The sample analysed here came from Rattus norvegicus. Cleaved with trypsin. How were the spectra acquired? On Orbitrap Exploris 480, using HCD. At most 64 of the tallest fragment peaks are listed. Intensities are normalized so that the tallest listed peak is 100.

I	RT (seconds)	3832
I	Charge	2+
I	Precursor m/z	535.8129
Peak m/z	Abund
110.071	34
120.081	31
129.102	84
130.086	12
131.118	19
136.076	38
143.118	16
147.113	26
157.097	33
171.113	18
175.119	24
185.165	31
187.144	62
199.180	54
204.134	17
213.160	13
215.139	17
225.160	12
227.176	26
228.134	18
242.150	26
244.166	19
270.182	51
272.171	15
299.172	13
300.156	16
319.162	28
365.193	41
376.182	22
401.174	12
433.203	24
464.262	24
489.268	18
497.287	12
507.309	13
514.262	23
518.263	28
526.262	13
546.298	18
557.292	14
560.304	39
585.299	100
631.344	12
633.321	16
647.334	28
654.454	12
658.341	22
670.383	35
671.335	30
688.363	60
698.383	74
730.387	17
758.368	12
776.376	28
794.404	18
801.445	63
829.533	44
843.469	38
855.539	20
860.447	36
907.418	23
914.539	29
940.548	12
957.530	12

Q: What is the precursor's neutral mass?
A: 1069.611 Da, i.e. (m/z − 1.00728) × 2.

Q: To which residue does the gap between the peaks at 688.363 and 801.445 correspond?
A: The match is leucine or isoleucine (L/I): gap 113.082, residue mass 113.084.

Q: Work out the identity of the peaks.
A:
- a2, 129.102
- y1-NH3, 130.086
- y1, 147.113
- b2, 157.097
- b3, 270.182
- int ALN, 299.172
- y3, 376.182
- y4, 489.268
- y9^2+, 507.309
- y5, 560.304
- y6-NH3, 671.335
- y6, 688.363
- y7, 801.445
- y8, 914.539

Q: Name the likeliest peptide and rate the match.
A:
1. GVLLQALNDK: confident, 99%

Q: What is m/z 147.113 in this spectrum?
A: Ion: y1. m/z: 147.113. Corresponds to the last residue (K), charge 1+.

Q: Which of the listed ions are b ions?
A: b2 and b3.

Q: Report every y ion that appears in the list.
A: y1, y3, y4, y5, y6, y7, y8 and y9.